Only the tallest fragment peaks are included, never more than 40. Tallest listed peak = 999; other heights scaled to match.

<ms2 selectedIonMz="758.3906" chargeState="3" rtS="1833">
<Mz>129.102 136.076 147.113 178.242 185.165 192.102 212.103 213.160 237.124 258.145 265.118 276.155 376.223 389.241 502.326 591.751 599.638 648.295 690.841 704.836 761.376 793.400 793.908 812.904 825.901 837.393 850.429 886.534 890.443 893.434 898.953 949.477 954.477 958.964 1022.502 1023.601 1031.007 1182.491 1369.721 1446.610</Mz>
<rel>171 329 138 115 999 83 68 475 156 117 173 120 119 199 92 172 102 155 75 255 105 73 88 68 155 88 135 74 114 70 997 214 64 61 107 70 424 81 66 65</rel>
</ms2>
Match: VIYTPNSEC[Carbamidomethyl]SVHRDIIIEK
Confidence in the match: 99%
Modifications: carbamidomethylation on C9
Mass error: -1.0 ppm
Order not fixed by the main ion series: V1-I2, S7-E8, C9-V11, R13-I15
Fragment ions: y1-H2O 129.10, imm(Y) 136.08, y1 147.11, a2 185.17, internal PN 212.10, b2 213.16, internal YT-CO 237.12, y2-H2O 258.15, internal YT 265.12, y2 276.16, b3 376.22, y3 389.24, y4 502.33, y13++ 793.40, y13++ 13C 793.91, y14++ 850.43, y7 886.53, y15-NH3++ 890.44, y15++ 898.95, y16++ 949.48, y17-NH3++ 1022.50, y8 1023.60, y17++ 1031.01, y11 1369.72

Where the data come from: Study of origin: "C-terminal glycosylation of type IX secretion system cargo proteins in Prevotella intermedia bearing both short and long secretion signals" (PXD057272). Sample organism: Prevotella intermedia ATCC 25611 = DSM 20706. Experimental condition: strain: ATCC 25611; medium: brain-heart infusion and tryptic soy broth with hemin, vitamin K and cysteine; time: 24 h growth. Proteins were cut into peptides with trypsin. Instrument: Orbitrap Fusion Lumos.